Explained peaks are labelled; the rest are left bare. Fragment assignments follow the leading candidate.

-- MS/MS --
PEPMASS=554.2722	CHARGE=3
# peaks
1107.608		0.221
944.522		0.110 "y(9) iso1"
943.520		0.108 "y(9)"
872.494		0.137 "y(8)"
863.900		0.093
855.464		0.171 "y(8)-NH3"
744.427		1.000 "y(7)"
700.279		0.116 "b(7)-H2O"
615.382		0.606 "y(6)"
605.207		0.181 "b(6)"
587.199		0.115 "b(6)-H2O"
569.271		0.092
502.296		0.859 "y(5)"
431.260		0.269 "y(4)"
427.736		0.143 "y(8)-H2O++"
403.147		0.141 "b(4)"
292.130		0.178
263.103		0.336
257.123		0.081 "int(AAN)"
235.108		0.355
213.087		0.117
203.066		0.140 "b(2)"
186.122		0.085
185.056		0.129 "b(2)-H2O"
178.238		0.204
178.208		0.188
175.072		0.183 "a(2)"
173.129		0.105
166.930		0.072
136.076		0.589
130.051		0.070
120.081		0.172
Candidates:
#1 DSEADSIAQEIAANVK (prob. 99%)
Mods: none
Molecular formula: C68H113N19O29
Calculated mass: 1659.7952 Da
Error: -0.2 ppm
Matched intensity: 61%
Backbone bonds with an ion: 9 of 15
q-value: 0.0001
From protein: Uncharacterized protein LOC113502786 isoform X1 (LOC113502786, A0A7E5WHV9)
Protein positions: 1017-1032
Residues whose order the peaks leave open: D1-S2, E3-A4, D5-S6, A13-K16

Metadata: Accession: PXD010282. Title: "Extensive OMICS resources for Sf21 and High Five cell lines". Species in the dataset: Spodoptera frugiperda and Trichoplusia ni. Sample details: strain: High Five; material: cells; extract: tryptic peptides, high pH reversed-phase prefractionated; method: MaxQuant Andromeda peak list, HCD FTMS. The digestion used trypsin. Multiply charged fragments may be listed at their singly charged m/z, since the data were charge-deconvoluted.